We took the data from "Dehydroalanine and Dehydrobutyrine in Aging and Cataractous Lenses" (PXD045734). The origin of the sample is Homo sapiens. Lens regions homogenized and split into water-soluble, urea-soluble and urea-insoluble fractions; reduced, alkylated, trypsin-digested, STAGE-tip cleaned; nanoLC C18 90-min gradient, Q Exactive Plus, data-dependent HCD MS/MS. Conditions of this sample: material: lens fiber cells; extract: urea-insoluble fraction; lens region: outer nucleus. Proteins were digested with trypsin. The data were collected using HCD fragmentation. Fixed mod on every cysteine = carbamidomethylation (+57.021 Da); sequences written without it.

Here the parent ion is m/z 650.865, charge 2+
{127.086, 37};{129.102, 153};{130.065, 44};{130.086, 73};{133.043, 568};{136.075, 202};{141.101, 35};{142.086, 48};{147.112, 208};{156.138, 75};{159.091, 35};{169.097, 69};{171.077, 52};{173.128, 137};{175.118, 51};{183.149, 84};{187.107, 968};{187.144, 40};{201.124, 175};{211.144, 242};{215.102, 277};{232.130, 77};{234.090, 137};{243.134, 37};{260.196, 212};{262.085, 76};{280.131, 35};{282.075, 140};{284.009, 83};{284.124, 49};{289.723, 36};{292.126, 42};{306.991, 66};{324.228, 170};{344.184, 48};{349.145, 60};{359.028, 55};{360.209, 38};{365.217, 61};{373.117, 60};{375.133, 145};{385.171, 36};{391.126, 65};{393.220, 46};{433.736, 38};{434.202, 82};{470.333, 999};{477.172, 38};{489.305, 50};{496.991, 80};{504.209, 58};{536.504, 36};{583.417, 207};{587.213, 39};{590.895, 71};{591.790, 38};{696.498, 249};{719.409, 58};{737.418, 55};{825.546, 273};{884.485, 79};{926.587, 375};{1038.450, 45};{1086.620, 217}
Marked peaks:
147.112  y1 +K
260.196  y2 +I
470.333  y4 +PL
583.417  y5 +L
696.498  y6 +L
825.546  y7 +E
926.587  y8 +T
1086.620  y9 +C
215.102  b2 +DV
375.133  b3 +C
129.102  y1-H2O
130.086  y1-NH3
587.213  b5-H2O
187.107  a2
183.149  LP-CO internal
211.144  LP internal
234.090  CT-CO internal
243.134  EL internal
262.085  CT internal
324.228  LLP internal
344.184  TEL internal
373.117  CTE-H2O internal
391.126  CTE internal
504.209  CTEL internal
133.043  imm(C(cam))
First choice: DVCTELLPLIK (99%)
Modifications: only the fixed ones
Bond coverage: 8 of 10
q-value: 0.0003
Protein: Carbonyl reductase [NADPH] 1 (CBR1, P16152)